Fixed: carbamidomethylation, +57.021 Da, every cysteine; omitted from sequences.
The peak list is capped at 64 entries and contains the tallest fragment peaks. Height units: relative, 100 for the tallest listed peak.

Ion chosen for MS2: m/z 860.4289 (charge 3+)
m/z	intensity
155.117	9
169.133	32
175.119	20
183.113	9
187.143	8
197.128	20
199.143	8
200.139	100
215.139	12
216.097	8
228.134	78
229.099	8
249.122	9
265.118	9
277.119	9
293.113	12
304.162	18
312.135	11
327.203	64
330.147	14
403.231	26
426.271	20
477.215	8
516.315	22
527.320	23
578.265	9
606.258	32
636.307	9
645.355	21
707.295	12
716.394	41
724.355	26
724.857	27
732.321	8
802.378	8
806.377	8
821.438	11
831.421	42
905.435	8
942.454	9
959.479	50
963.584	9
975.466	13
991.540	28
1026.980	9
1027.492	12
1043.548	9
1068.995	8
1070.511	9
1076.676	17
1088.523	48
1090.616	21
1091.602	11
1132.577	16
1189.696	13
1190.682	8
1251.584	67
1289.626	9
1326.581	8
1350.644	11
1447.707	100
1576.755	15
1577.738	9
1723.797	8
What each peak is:
175.119: y1
304.162: y2
403.231: y3
516.315: y4
645.355: y5
716.394: y6
831.421: y7
959.479: y8
1088.523: y9
1251.584: y10
1350.644: y11
1447.707: y12
724.355: y12++
1576.755: y13
1026.980: y17++
228.134: b2
327.203: b3
426.271: b4
527.320: b5
1132.577: b10
942.454: y8-NH3
1070.511: y9-H2O
1068.995: y18-NH3++
200.139: a2
169.133: int PV-CO
197.128: int PV
199.143: int VV
229.099: int PM
249.122: int TF
265.118: int YE-CO
277.119: int FE
293.113: int YE
312.135: int TPM-H2O
330.147: int TPM
477.215: int PMTF
606.258: int PMTFE
732.321: int PVYEQD
724.857: y12++ M+1
Possible peptides:
* NIVVTPMTFEPVYEQDAEIVER (confidence 0.99)
PTMs: none
Calculated mass: 2578.2625 Da
Matched intensity: 79%
Backbone bonds with an ion: 17 of 21
Observed mass: 2578.265 Da

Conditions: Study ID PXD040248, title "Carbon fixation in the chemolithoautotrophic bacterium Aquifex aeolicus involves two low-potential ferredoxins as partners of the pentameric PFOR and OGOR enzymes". The specimen is from Aquifex aeolicus. Digestion was done with trypsin. Which instrument and fragmentation? Q Exactive and HCD.